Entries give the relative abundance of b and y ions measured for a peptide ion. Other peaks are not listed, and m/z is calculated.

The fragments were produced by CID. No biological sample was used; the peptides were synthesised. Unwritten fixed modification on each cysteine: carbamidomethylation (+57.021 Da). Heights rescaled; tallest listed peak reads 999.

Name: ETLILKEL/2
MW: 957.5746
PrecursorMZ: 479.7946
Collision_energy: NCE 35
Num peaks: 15
231.098 40 b2
261.145 60 y2
308.207 60 y5++
344.182 50 b3
349.726 10 b6++
364.749 50 y6++
389.239 999 y3
414.247 160 b7++
457.266 230 b4
502.324 969 y4
570.350 70 b5
615.408 200 y5
698.445 50 b6
728.492 130 y6
827.487 150 b7

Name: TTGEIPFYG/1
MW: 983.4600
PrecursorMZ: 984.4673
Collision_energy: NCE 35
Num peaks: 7
483.224 999 y4
502.251 70 b5
596.308 70 y5
599.304 10 b6
746.372 100 b7
782.372 30 y7
909.435 549 b8

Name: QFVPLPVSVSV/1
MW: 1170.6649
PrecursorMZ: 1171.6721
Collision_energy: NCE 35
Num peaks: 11
375.203 20 b3
391.219 20 y4
472.255 20 b4
585.340 60 b5
587.340 430 y6
781.461 130 b7
797.477 999 y8
868.493 170 b8
896.545 190 y9
967.561 460 b9
1054.593 639 b10

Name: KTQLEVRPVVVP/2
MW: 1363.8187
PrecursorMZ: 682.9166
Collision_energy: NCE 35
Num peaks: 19
428.256 10 b7++
471.293 10 b4
526.317 20 b9++
568.345 20 y10++
575.851 240 b10++
600.335 40 b5
618.869 50 y11++
625.385 999 b11++
666.430 70 y6
699.404 10 b6
765.498 50 y7
855.505 40 b7
894.541 40 y8
1007.625 20 y9
1051.626 10 b9
1135.683 30 y10
1150.694 40 b10
1236.731 60 y11
1249.763 60 b11

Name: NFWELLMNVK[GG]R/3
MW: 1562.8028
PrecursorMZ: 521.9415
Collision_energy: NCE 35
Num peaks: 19
175.119 20 y1
258.666 10 y3++
262.119 180 b2
315.688 70 y4++
381.208 80 y5++
417.257 100 y2
437.750 60 y6++
448.198 50 b3
494.292 160 y7++
516.325 50 y3
558.813 180 y8++
577.241 20 b4
630.368 80 y4
651.853 999 y9++
690.325 40 b5
725.387 50 y10++
761.409 40 y5
803.409 60 b6
1048.492 20 b8

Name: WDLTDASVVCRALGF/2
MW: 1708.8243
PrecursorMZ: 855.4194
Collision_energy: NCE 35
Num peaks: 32
302.114 80 b2
336.192 40 y3
407.229 30 y4
415.198 60 b3
516.245 100 b4
540.287 10 y10++
563.330 220 y5
597.800 30 y11++
631.272 150 b5
648.324 30 y12++
652.309 100 b11++
687.827 669 b12++
702.309 150 b6
704.866 100 y13++
723.361 549 y6
744.369 999 b13++
762.380 30 y14++
772.880 420 b14++
789.341 130 b7
822.429 819 y7
888.410 150 b8
921.497 290 y8
987.478 120 b9
1008.530 460 y9
1079.567 280 y10
1147.509 60 b10
1194.594 210 y11
1295.641 180 y12
1303.610 110 b11
1374.647 260 b12
1408.725 60 y13
1487.731 30 b13

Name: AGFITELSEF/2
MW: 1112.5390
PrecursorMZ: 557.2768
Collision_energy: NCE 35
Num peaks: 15
166.086 210 y1
276.134 90 b3
295.129 180 y2
382.161 729 y3
389.218 569 b4
490.266 280 b5
495.245 529 y4
619.309 579 b6
624.288 380 y5
725.335 869 y6
732.393 999 b7
819.425 210 b8
838.419 40 y7
948.467 649 b9
985.488 40 y8

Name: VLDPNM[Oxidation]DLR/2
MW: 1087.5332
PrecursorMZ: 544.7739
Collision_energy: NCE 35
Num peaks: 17
175.119 20 y1
213.160 260 b2
288.203 350 y2
328.187 390 b3
332.658 30 y5++
381.184 370 y6++
403.230 40 y3
425.239 20 b4
438.698 989 y7++
495.240 210 y8++
664.308 30 y5
686.318 20 b6
761.361 789 y6
801.345 230 b7
876.388 999 y7
914.429 20 b8
989.472 10 y8

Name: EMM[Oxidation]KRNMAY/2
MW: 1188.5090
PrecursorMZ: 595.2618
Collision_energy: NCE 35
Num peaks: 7
465.220 624 y7++
469.206 125 b7++
504.725 999 b8++
530.740 999 y8++
654.303 250 y5
782.398 250 y6
929.433 250 y7

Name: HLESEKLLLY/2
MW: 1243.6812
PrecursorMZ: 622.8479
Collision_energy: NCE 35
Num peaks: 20
182.081 20 y1
251.150 357 b2
295.165 173 y2
362.685 41 b6++
380.193 61 b3
408.249 20 y3
419.227 133 b7++
467.225 82 b4
475.769 367 b8++
532.311 999 b9++
596.267 214 b5
649.428 20 y5
724.362 122 b6
778.471 20 y6
837.446 163 b7
865.503 112 y7
950.531 316 b8
994.546 357 y8
1063.615 61 b9
1107.630 71 y9

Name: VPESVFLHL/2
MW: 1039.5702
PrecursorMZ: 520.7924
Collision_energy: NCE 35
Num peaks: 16
197.128 40 b2
269.161 40 y2
326.171 30 b3
382.245 30 y3
413.203 20 b4
422.732 20 y7++
455.245 290 b8++
471.258 999 y8++
512.271 90 b5
529.313 60 y4
628.382 30 y5
715.414 90 y6
772.424 30 b7
844.456 110 y7
909.483 40 b8
941.509 30 y8

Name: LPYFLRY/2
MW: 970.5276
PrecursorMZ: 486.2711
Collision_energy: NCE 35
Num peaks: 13
182.081 30 y1
211.144 60 b2
338.182 20 y2
374.207 40 b3
381.203 110 y5++
395.734 90 b6++
429.729 999 y6++
451.266 110 y3
521.276 20 b4
598.335 130 y4
761.398 270 y5
790.461 40 b6
858.451 80 y6

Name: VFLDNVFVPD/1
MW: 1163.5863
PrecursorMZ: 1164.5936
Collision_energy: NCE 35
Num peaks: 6
589.298 20 b5
688.366 30 b6
835.435 90 b7
918.457 60 y8
934.503 999 b8
1031.556 30 b9